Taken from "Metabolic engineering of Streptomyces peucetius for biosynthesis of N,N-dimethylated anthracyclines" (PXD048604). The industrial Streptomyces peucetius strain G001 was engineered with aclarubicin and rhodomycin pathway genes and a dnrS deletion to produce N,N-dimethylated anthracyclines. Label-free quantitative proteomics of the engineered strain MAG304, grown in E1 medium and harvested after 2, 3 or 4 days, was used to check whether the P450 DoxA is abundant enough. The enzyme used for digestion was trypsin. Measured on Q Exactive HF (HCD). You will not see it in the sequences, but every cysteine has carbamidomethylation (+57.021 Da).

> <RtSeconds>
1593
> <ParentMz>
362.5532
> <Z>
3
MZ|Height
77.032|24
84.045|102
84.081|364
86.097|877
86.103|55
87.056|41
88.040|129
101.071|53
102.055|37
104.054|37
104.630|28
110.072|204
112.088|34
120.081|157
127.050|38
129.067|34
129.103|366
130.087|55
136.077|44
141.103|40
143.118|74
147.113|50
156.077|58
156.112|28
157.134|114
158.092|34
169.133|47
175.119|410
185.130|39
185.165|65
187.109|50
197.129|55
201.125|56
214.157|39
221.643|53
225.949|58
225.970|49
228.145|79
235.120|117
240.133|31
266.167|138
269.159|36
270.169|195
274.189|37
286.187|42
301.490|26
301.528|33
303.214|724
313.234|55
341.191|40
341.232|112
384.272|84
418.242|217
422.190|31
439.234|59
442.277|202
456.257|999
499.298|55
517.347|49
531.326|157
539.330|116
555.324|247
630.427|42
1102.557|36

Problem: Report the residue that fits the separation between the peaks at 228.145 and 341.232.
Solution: The gap equals 113.087 and corresponds to leucine or isoleucine (L/I), which has a residue mass of 113.084.

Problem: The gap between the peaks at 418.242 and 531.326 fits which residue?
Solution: A residue mass of 113.084, that of leucine or isoleucine (L/I), matches the observed gap of 113.084.

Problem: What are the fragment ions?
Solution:
- 175.12: y1 +R
- 303.21: y2 +K
- 418.24: y3 +D
- 531.33: y4 +L
- 266.17: y4 2+
- 228.15: b2 +RA
- 341.23: b3 +L
- 456.26: b4 +D
- 555.32: b5 +V
- 158.09: y1-NH3
- 286.19: y2-NH3
- 439.23: b4-NH3
- 269.16: b5-H2O 2+
- 313.23: a3
- 157.13: AL-CO internal
- 185.13: AL internal
- 84.08: imm(K-NH3)
- 86.10: imm(L/I)
- 88.04: imm(D)
- 112.09: imm(R-NH3)

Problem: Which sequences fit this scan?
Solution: RALDVLDKR
Reliability: very high, 99%

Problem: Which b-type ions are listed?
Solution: b2, b3, b4 and b5.

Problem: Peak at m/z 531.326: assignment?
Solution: That peak, m/z 531.326, is y4: the last 4 residues (LDKR), charge 1+.

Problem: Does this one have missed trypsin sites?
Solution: The chain stayed uncut after R1 and K8, which makes 2.

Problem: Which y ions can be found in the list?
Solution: y1, y2, y3 and y4.